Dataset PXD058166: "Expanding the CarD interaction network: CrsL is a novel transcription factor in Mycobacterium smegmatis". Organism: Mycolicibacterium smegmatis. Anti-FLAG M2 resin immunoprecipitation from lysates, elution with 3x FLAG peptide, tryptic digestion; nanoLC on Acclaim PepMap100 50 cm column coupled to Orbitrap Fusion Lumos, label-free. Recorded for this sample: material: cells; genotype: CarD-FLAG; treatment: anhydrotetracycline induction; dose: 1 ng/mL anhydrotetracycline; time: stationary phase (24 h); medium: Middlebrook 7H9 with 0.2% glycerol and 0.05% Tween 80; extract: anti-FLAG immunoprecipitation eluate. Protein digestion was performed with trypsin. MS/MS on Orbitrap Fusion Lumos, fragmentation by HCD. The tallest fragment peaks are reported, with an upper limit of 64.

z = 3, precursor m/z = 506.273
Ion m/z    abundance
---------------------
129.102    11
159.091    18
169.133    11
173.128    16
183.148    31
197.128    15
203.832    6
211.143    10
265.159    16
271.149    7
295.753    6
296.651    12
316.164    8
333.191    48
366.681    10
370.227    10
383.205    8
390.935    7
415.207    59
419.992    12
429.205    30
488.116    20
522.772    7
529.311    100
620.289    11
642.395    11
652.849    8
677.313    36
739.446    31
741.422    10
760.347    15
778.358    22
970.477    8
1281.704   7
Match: NRYWGTPIPVWK (prob. 0.99)
Modified residues: none
Elemental formula: C74H105N19O16
Monoisotopic mass: 1515.7987 Da
Matched intensity: 72%
Cleavages seen: 7 of 11
Protein's organism: Mycolicibacterium smegmatis
Measured neutral mass: 1515.797 Da
Stretches of unproven order: N1-R2, Y3-W4, P9-V10, W11-K12
Marked peaks: y1-H2O 129.102, immonium W 159.091, int PV-CO 169.133, int PI-CO 183.148, int PV 197.128, int PI 211.143, y4²⁺ 265.159, b2 271.149, y2-NH3 316.164, y2 333.191, y6²⁺ 370.227, int PVW 383.205, b7-H2O²⁺ 429.205, y4 529.311, b4 620.289, y5 642.395, b5 677.313, y6 739.446, b6-H2O 760.347, b6 778.358, b8-H2O 970.477